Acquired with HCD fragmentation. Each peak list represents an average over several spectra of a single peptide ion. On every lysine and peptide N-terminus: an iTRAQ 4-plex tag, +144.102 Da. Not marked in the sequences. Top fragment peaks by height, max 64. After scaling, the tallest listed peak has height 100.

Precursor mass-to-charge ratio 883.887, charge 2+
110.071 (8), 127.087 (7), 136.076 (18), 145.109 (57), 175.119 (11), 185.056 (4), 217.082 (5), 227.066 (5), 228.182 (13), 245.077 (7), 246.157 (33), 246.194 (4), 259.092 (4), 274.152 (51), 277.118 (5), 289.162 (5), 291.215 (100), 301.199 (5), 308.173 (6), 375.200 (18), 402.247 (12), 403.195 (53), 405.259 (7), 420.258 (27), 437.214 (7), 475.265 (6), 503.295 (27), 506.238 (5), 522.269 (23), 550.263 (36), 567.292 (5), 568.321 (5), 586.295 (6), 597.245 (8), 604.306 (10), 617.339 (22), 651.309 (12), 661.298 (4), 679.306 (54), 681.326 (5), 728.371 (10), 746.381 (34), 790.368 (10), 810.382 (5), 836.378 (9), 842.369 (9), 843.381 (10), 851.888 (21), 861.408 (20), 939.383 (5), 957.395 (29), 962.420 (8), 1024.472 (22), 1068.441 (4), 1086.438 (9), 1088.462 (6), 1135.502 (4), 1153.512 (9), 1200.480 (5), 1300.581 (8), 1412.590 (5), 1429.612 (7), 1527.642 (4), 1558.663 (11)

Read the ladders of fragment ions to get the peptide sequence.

The precursor ion at m/z 883.887 carries charge 2+, so its neutral mass is 1765.759 Da.

y series from the C-terminal end, starting value H2O + H+ (19.018):
y1 291.215: +272.197 = K(+144.10)
y2 420.258: +129.043 = E
y3 567.292: +147.034 = M(+15.99)
y5 810.382: +243.090 = possibly D + Q, or E + N, or G + W
y7 1088.462: +278.080 = possibly D + Y, or M + M(+15.99)
From the end of the y ladder to the whole peptide (MH+): 678.30 = a gap that this step does not resolve

b ions in order from the N-terminus, measured from a proton (1.007):
b1 274.152: +273.145 = E with the terminal +144.10
b2 403.195: +129.043 = E
b3 550.263: +147.068 = F
b4 679.306: +129.043 = E
b5 842.369: +163.063 = Y
b6 957.395: +115.026 = D
b7 1086.438: +129.043 = E
b8 1200.480: +114.042 = N
What is left from the last b ion to MH+ less water: 548.28 = a gap that this step does not resolve

The peptide in the match is EEFEYDENM(+15.99)EK, at 1765.760 Da by calculation.

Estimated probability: 99%
Explained peaks:
mz,ion
291.215,y1
145.109,intact tag
679.306,b4
403.195,b2
274.152,b1
550.263,b3
746.381,y5-CH4SO
246.157,a1
957.395,b6
503.295,y3-CH4SO
420.258,y2
522.269,a3
1024.472,y7-CH4SO
617.339,y4-CH4SO
851.888,prec-CH4SO++
861.408,y6-CH4SO
136.076,immonium Y
375.200,a2
402.247,y2-H2O
651.309,a4
843.381,b5 isotope
842.369,b5
1153.512,y8-CH4SO
1086.438,b7
1300.581,y9-CH4SO
1429.612,y10-CH4SO
245.077,internal-DE
1088.462,y7
277.118,internal-EF
810.382,y5
939.383,b6-H2O
227.066,internal-DE-H2O
1200.480,b8
567.292,y3
217.082,internal-DE-CO
661.298,b4-H2O